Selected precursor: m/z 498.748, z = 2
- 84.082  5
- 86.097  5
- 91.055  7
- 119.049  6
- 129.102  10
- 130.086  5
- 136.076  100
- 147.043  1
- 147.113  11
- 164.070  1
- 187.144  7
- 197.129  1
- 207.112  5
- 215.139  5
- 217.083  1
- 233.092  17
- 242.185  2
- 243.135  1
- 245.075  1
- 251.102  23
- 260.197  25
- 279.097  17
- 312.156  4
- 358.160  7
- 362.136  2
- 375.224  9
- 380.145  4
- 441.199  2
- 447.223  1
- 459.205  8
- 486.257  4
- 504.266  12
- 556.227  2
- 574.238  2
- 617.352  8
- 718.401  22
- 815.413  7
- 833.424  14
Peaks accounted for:
* 84.082 = imm K-NH3
* 86.097 = imm L/I
* 129.102 = y1-H2O
* 130.086 = y1-NH3
* 136.076 = imm Y
* 147.113 = y1
* 187.144 = int. TL-CO
* 197.129 = int. TL-H2O
* 215.139 = int. TL
* 217.083 = int. DT
* 242.185 = y2-H2O
* 243.135 = int. LE
* 245.075 = int. ED
* 251.102 = a2
* 260.197 = y2
* 279.097 = b2
* 358.160 = int. LED
* 362.136 = b3-H2O
* 375.224 = y3
* 380.145 = b3
* 459.205 = int. DTLE
* 486.257 = y4-H2O
* 504.266 = y4
* 617.352 = y5
* 718.401 = y6
* 815.413 = y7-H2O
* 833.424 = y7
Ranking:
#1 YDTLEDLK - very high, 99%
Chemical formula: C44H69N9O17
Calculated monoisotopic mass: 995.4811 Da
Bond coverage: 7 of 7
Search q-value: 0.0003
Protein's organism: Verticillium dahliae

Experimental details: organism=Verticillium dahliae JR2. Protein digestion was performed with trypsin. Instrument: Q Exactive HF. Where isotope peaks gave a fragment's charge, it was converted to its singly charged m/z.